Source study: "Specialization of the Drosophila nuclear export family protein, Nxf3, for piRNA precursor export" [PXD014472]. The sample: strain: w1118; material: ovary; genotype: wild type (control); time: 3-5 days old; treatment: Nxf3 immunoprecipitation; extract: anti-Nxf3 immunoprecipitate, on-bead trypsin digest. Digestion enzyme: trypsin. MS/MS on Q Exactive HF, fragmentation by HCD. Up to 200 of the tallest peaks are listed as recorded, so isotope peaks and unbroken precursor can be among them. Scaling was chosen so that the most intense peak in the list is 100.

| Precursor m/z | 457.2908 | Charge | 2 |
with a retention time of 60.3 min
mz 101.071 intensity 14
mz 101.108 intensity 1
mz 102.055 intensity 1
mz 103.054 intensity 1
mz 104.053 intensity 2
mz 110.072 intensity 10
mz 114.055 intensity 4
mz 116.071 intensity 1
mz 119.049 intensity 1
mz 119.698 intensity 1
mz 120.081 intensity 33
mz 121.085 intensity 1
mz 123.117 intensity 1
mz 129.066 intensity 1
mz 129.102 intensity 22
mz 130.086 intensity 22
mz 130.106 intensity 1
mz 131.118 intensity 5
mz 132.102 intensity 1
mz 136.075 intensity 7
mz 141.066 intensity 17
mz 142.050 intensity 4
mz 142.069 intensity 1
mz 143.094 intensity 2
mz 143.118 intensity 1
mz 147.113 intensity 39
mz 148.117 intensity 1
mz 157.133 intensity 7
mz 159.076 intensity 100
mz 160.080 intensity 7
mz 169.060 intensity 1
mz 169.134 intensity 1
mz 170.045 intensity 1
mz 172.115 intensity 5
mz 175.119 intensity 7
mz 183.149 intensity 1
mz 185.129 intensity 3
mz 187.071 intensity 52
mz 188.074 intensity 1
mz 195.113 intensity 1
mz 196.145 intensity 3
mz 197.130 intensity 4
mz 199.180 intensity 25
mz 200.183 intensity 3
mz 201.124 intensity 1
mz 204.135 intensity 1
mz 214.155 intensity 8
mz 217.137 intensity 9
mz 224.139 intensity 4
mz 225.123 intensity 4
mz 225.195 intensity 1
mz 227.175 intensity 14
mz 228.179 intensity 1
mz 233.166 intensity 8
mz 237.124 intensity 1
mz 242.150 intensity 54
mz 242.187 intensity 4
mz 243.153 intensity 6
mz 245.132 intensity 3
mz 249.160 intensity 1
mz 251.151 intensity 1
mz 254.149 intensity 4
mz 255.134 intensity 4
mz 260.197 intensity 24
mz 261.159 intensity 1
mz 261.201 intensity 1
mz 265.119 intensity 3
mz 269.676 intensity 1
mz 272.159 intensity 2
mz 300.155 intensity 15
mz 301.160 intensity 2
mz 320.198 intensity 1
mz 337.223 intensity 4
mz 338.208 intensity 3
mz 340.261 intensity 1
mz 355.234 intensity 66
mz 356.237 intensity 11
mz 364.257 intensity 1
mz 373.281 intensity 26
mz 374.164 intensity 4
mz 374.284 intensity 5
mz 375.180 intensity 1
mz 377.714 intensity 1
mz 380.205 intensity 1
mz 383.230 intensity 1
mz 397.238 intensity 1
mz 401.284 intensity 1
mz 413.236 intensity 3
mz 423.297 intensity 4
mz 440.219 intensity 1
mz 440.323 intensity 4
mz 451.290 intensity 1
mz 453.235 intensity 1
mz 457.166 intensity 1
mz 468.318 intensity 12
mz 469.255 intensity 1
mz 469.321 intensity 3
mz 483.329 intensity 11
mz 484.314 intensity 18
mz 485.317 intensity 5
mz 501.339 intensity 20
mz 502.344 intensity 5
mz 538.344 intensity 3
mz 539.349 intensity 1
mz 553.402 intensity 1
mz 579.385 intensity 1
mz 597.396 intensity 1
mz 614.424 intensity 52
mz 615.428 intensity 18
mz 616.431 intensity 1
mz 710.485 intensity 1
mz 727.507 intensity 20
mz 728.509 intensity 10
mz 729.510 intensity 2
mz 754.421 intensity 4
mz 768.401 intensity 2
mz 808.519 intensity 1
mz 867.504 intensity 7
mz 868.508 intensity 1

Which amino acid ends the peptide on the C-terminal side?
Lysine, i.e. K.

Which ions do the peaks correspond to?
y1 at 147.11, y2 at 260.20, y3 at 373.28, y4 at 501.34, y5 at 614.42, y6 at 727.51, y6++ at 364.26, b2 at 187.07, b3 at 300.16, b4 at 413.24, y1-H2O at 129.10, y1-NH3 at 130.09, y2-H2O at 242.19, y4-H2O at 483.33, y4-NH3 at 484.31, y5-NH3 at 597.40, y6-NH3 at 710.49, b2-H2O at 169.06, a2 at 159.08, a3 at 272.16, internal AL-CO at 157.13, internal AL at 185.13, internal LL-CO at 199.18, internal LQ-CO at 214.16, internal LL at 227.18, internal LQ at 242.15, internal LLQ at 355.23, internal LLQL at 468.32, immonium Q at 101.07, immonium K at 101.11, y1-H2O isotope at 130.11, y1 isotope at 148.12, a2 isotope at 160.08, b2 isotope at 188.07, internal LL-CO isotope at 200.18, internal LL isotope at 228.18, internal LQ isotope at 243.15, y2 isotope at 261.20, b3 isotope at 301.16, internal LLQ isotope at 356.24, y3 isotope at 374.28, internal LLQL isotope at 469.32, y4-NH3 isotope at 485.32, y4 isotope at 502.34, y5 isotope at 615.43, y5 2nd isotope at 616.43, y6 isotope at 728.51, y6 2nd isotope at 729.51

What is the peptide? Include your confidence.
- DALLQLLK | almost certain, 99%

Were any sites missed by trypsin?
None were missed.

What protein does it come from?
Bystin (bys, P51406), residues 380 to 387.

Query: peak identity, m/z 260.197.
m/z 260.197 is identified as y2, representing the last 2 residues (LK), charge 1+.